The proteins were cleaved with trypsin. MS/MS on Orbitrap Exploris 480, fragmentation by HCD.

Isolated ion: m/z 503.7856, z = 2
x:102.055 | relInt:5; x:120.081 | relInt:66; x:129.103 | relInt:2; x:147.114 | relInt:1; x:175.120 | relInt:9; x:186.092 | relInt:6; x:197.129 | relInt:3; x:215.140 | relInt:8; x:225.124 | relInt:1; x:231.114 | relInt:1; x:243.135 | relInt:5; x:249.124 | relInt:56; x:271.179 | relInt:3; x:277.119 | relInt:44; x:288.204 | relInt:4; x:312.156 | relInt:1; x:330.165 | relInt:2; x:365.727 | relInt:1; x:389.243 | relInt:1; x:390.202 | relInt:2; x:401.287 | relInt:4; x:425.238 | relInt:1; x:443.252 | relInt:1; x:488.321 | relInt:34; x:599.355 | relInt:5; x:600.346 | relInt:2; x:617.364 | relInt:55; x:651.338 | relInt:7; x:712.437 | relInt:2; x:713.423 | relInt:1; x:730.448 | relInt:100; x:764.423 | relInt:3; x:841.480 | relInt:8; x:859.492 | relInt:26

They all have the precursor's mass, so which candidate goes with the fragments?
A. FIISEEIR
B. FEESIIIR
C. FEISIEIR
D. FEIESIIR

The peptide is FEIESIIR (D). The counts of b and y ions that match are 3 for A, 7 for B, 8 for C and 10 for D.

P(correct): 99%
Labelled peaks:
y1+	175.120
y2+	288.204
y3+	401.287
y4+	488.321
y5+	617.364
y6+	730.448
y6++	365.727
y7+	859.492
b2+	277.119
b3+	390.202
y2-NH3+	271.179
y5-H2O+	599.355
y6-H2O+	712.437
y6-NH3+	713.423
y7-H2O+	841.480
a2+	249.124
EI-CO internal	215.140
EI-H2O internal	225.124
EI internal	243.135
IES-H2O internal	312.156
IES internal	330.165
IESI internal	443.252
E immonium	102.055
F immonium	120.081